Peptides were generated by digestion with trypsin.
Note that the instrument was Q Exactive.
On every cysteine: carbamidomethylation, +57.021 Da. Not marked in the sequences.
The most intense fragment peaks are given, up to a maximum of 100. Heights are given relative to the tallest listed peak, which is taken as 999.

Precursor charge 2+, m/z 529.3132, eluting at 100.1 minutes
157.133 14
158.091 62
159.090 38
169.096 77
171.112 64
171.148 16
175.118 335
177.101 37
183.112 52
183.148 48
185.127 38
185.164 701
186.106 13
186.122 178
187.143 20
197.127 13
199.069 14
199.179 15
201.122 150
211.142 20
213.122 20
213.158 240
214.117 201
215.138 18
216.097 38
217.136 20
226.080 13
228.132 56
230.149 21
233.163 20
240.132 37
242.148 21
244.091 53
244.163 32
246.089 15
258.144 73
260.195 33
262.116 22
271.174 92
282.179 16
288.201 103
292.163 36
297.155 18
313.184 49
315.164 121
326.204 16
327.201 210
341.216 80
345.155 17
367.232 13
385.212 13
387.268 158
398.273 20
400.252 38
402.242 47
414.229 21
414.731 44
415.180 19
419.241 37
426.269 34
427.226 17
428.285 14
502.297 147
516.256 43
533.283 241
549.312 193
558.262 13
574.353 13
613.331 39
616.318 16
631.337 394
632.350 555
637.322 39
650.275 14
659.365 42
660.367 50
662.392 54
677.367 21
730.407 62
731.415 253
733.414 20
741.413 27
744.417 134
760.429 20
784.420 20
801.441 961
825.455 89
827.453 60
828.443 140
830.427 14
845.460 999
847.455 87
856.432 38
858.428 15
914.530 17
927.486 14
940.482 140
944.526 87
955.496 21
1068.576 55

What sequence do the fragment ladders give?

Neutral mass 1056.612 Da (precursor m/z 529.3132, 2+).

The y series is read from the C-terminus and starts from water plus a proton (19.018):
y1 175.118: +156.100 = R
y2 288.201: +113.083 = L/I
y3 419.241: +131.040 = M
y4 533.283: +114.042 = N
y5 632.350: +99.067 = V
y6 731.415: +99.065 = V
y7 845.460: +114.045 = N
y8 944.526: +99.066 = V
Difference between MH+ and the last y ion: 113.09 = L/I

Here is the b series, read from the N-terminus and starting from a proton (1.007):
b2 213.158: +212.151 = a gap that fits L/I + V (order open)
b3 327.201: +114.043 = N
b4 426.269: +99.068 = V

Match: LVNVVNMIR, calculated mass 1056.611 Da. The ladders do not distinguish L from I.

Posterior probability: 99%
Explained peaks: y1+ = 175.118, y2+ = 288.201, y3+ = 419.241, y4+ = 533.283, y5+ = 632.350, y6+ = 731.415, y7+ = 845.460, y8+ = 944.526, b2+ = 213.158, b3+ = 327.201, b4+ = 426.269, y1-NH3+ = 158.091, y2-NH3+ = 271.174, y4-NH3+ = 516.256, a2+ = 185.164, a4+ = 398.273, int. VN-CO = 186.122, int. VN = 214.117, int. NM = 246.089, int. VNV = 313.184, int. VNM = 345.155, int. NVVN = 427.226